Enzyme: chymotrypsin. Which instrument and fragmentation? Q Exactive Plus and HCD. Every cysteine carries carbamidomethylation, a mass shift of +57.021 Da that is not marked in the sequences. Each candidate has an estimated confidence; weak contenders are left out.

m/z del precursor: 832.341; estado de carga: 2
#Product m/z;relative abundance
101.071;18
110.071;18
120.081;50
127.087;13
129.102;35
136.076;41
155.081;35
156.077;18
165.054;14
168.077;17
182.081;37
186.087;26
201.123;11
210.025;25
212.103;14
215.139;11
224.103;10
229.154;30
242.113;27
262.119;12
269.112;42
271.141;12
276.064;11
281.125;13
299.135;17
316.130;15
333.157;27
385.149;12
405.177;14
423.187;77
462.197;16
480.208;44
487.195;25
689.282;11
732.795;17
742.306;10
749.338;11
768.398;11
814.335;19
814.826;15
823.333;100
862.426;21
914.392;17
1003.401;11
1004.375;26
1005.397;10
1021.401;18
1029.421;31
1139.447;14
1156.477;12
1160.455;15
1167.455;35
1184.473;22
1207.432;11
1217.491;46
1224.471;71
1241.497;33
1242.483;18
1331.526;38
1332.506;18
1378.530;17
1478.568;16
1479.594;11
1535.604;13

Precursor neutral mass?
With 1.00728 as the proton mass, (m/z − 1.00728) × 2 = 1662.667 Da.

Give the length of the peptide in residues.
It has 15 residues.

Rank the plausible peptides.
QGFNGMDRDYGPGSY (99%)

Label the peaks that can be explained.
- a1, 101.071
- imm(F), 120.081
- int GP-CO, 127.087
- imm(Y), 136.076
- int GP, 155.081
- b2-H2O, 168.077
- y1, 182.081
- b2, 186.087
- int GPG, 212.103
- int PGS-H2O, 224.103
- int PGS, 242.113
- int FN, 262.119
- y2, 269.112
- int GPGS, 299.135
- b3-NH3, 316.130
- b3, 333.157
- y4-H2O, 405.177
- y4, 423.187
- y5-H2O, 462.197
- y5, 480.208
- b5-NH3, 487.195
- b13-H2O^2+, 689.282
- b14-H2O^2+, 732.795
- p-H2O^2+, 823.333
- y8, 914.392
- b9-H2O, 1003.401
- b9-NH3, 1004.375
- b9, 1021.401
- y9, 1029.421
- a10, 1156.477
- y10, 1160.455
- b10-NH3, 1167.455
- b10, 1184.473
- y11, 1217.491
- b11-NH3, 1224.471
- b11, 1241.497
- y12, 1331.526
- b13-NH3, 1378.530
- y14, 1535.604

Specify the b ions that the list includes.
b2, b3, b9, b10 and b11.